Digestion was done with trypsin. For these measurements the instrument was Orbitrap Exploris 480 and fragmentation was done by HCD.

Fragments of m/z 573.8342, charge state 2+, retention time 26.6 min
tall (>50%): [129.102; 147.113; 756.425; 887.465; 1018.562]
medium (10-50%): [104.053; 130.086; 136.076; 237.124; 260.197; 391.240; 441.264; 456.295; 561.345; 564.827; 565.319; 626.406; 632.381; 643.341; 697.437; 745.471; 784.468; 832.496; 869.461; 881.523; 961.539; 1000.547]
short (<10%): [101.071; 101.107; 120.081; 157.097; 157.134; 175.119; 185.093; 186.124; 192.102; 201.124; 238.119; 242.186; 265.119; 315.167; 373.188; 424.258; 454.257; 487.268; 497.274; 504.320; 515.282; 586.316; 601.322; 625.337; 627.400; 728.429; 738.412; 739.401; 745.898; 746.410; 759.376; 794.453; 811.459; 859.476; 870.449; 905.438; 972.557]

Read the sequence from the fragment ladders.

Given a precursor m/z of 573.8342 and a charge of 2+, the neutral mass equals 1145.654 Da.

y series, C-terminal end first, starting from the mass of water plus a proton (19.018):
y1 147.113: +128.095 = K
y2 260.197: +113.084 = L/I
y3 391.240: +131.043 = M
y4 504.320: +113.080 = L/I
y5 561.345: +57.025 = G
y6 632.381: +71.036 = A
y7 745.471: +113.090 = L/I
y8 832.496: +87.025 = S
y9 961.539: +129.043 = E
y10 1018.562: +57.023 = G
From the last y ion to the whole peptide (MH+): 128.10 = K

For the b series, read from the N-terminus and start from a proton (1.007):
b2 186.124: +185.117 = perhaps G + K (order unknown)
b3 315.167: +129.043 = E
b5 515.282: +200.115 = perhaps L/I + S, or T + V (order unknown)
b6 586.316: +71.034 = A
b7 643.341: +57.025 = G
b8 756.425: +113.084 = L/I
b9 887.465: +131.040 = M
b10 1000.547: +113.082 = L/I
From the final b ion to the whole peptide (MH+ minus water): 128.10 = K

The matched peptide is KGESIAGLMLK, calculated mass 1145.648 Da. Note that the steps do not separate L from I.

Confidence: confident, 99%
Ions assigned:
* 147.113 = y1+
* 260.197 = y2+
* 391.240 = y3+
* 504.320 = y4+
* 561.345 = y5+
* 632.381 = y6+
* 745.471 = y7+
* 832.496 = y8+
* 961.539 = y9+
* 1018.562 = y10+
* 186.124 = b2+
* 315.167 = b3+
* 515.282 = b5+
* 586.316 = b6+
* 643.341 = b7+
* 756.425 = b8+
* 887.465 = b9+
* 1000.547 = b10+
* 129.102 = y1-H2O+
* 130.086 = y1-NH3+
* 242.186 = y2-H2O+
* 497.274 = b5-H2O+
* 625.337 = b7-H2O+
* 738.412 = b8-H2O+
* 739.401 = b8-NH3+
* 869.461 = b9-H2O+
* 101.107 = a1+
* 728.429 = a8+
* 859.476 = a9+
* 972.557 = a10+
* 564.827 = prec-H2O++
* 565.319 = prec-NH3++
* 201.124 = internal SI
* 373.188 = internal AGLM
* 104.053 = Imm-M
Likely interfering peptide: YTPSAGLPALR, 2+, precursor 573.32. Ions: y1+ 175.119, b2+ 265.119, y4+ 456.295, y7+ 697.437, y8+ 784.468, y9+ 881.523